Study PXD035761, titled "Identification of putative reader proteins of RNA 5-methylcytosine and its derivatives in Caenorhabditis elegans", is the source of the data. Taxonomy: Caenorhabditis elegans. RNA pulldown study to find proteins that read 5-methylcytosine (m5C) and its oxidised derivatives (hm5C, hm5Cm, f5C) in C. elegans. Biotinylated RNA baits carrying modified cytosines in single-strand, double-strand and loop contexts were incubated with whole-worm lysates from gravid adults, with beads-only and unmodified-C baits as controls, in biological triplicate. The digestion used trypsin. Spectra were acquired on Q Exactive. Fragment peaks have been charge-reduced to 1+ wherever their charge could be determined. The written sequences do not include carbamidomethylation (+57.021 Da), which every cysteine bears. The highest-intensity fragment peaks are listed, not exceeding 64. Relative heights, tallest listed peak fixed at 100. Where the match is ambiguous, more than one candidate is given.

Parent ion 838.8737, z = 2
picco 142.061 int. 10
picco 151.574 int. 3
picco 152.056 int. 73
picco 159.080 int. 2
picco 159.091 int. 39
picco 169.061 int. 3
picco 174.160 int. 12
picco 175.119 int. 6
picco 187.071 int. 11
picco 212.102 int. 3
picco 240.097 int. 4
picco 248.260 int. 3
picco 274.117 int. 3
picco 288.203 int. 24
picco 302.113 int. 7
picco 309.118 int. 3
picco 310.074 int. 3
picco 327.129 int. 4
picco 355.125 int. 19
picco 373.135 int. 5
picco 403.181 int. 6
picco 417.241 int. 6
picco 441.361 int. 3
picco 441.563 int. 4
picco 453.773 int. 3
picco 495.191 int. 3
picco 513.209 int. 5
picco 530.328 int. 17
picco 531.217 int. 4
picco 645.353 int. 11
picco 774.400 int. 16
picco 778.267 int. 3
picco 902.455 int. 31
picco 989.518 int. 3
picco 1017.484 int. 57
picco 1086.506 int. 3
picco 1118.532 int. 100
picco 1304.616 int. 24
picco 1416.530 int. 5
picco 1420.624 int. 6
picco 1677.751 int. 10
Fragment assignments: y1 (175.119), y2 (288.203), y3 (417.241), y4 (530.328), y5 (645.353), y6 (774.400), y7 (902.455), y8 (1017.484), y9 (1118.532), y10 (1304.616), b2 (187.071), b4 (373.135), b2-H2O (169.061), b3-H2O (240.097), b4-H2O (355.125), internal-DW-CO (274.117), internal-DW (302.113), internal-WTDQ (531.217), W immonium (159.091)
Proposed sequence: EGADWTDQQ[Deamidated]DLELR (firm)
Matched intensity: 70%; Bond coverage: 11 of 13; From protein: Probable methylcrotonoyl-CoA carboxylase beta chain, mitochondrial (mccc-2, P34385); Position in protein: 538-551; Residues the ladder does not order: E1-G2, A3-D4